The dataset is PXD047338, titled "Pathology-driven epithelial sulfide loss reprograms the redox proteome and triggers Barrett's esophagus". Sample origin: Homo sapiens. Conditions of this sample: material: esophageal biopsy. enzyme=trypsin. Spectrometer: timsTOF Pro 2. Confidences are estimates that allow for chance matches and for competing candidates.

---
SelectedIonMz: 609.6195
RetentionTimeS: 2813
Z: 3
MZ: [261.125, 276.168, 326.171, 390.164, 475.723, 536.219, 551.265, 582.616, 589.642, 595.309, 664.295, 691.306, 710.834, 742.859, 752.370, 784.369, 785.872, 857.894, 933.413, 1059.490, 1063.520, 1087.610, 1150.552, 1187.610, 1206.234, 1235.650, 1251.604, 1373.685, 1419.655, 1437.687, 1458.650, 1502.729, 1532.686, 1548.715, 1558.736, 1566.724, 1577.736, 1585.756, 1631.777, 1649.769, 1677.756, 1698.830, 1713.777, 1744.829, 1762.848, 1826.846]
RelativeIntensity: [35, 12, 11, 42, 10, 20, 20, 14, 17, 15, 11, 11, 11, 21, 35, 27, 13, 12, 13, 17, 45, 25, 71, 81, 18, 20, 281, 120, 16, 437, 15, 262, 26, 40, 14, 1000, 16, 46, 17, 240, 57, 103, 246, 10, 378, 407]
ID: LM[Oxidation]EWTSLQNM[Oxidation]RETR
Estimated probability: 99%
Molecular formula: C75H123N23O26S2
Monoisotopic mass: 1825.8451 Da
Intensity explained: 78%
Cleavages seen: 8 of 13
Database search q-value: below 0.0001
Protein: Serpin B3 (SERPINB3, P29508)
Protein's organism: Homo sapiens
Order not fixed by the main ion series: Q8-E12, T13-R14
Peak annotations: b2 261.125, y2 276.168, b3-64 326.171, b3 390.164, y7^2+ 475.723, y5-17 691.306, y11-17^2+ 710.834, y7-17 933.413, y8 1063.520, y9 1150.552, y10-64 1187.610, y10 1251.604, y11-64 1373.685, y11-18 1419.655, y11 1437.687, y12-64 1502.729, y12-18 1548.715, y12 1566.724, y13-64 1649.769, y13 1713.777, p 1826.846